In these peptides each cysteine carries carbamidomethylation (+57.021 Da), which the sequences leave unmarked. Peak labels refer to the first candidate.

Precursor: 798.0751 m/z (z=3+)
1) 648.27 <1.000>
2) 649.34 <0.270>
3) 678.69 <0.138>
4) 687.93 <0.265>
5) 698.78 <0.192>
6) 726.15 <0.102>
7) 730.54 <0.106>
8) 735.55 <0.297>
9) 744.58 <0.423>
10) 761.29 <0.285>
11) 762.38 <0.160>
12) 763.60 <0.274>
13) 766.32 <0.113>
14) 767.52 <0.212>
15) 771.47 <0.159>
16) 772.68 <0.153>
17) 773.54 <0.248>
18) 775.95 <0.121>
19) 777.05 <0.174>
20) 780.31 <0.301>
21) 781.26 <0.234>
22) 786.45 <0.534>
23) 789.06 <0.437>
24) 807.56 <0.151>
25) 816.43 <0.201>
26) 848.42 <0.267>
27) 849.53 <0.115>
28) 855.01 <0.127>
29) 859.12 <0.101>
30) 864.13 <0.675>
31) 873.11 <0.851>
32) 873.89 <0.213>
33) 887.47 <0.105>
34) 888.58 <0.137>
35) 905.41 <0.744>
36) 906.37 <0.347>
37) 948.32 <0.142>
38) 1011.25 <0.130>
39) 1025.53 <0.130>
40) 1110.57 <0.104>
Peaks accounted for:
ion	m/z
y6	648.27
y7 +L	761.29
y8 +S	848.42
y9 +G	905.41
b13++	687.93
b14++ +L	744.58
b16++ +GS	816.43
b17++ +L	873.11
b17-H2O++	864.13
y6 isotope	649.34
y7 isotope	762.38
y8 isotope	849.53
y9 isotope	906.37
Top candidate: LSTSNAEKVELDSLGSLPDTSTK (very likely, 90%)
Molecular formula: C100H170N26O41
Precursor error: +0.7 ppm
Matched intensity: 52%
Cleavages seen: 5 of 22
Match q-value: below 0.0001
Precursor neutral mass: 2391.203 Da
Residues the ladder does not order: L1-S13, P18-K23

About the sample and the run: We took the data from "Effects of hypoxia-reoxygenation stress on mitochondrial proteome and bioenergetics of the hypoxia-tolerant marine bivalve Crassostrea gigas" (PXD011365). The material is from Magallana gigas. Recorded for this sample: material: gill mitochondria; extract: phosphoprotein-enriched mitochondrial proteins. Digestion was done with trypsin. Fragment tolerance: 0.5 m/z.